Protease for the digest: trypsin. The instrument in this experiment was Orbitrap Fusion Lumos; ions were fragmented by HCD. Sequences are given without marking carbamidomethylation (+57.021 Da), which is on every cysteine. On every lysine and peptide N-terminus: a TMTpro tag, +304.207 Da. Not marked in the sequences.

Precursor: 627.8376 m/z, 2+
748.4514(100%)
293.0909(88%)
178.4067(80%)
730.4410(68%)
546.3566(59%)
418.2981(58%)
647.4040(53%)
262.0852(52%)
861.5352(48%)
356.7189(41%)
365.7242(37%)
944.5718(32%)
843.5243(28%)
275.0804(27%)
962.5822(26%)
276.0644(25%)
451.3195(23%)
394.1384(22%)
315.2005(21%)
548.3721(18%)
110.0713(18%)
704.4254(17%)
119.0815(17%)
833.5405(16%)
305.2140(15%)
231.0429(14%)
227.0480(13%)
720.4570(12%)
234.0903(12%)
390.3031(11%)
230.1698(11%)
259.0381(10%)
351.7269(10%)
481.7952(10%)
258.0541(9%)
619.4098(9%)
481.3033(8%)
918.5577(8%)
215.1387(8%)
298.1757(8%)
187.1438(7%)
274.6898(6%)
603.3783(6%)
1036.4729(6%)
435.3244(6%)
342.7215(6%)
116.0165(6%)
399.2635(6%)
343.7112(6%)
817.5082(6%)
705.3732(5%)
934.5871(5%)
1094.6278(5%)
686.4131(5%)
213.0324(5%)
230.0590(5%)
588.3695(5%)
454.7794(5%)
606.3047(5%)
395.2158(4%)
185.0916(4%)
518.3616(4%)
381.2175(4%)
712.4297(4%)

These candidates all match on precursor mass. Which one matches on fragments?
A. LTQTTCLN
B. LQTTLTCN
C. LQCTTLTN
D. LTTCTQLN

LQTTLTCN, candidate B. b and y ions matched: 3 for A, 8 for B, 2 for C and 1 for D.

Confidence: 0.99
What each peak is: internal TL-CO = 187.1438 | internal TL = 215.1387 | internal TC-CO = 234.0903 | internal TC = 262.0852 | y2-H2O = 275.0804 | y2-NH3 = 276.0644 | y2 = 293.0909 | cleaved tag = 305.2140 | a1 = 390.3031 | y3 = 394.1384 | b1 = 418.2981 | a2 = 518.3616 | b2 = 546.3566 | a3 = 619.4098 | b3 = 647.4040 | a4 = 720.4570 | b4-H2O = 730.4410 | b4 = 748.4514 | a5 = 833.5405 | b5-H2O = 843.5243 | b5 = 861.5352 | a6 = 934.5871 | b6-H2O = 944.5718 | b6 = 962.5822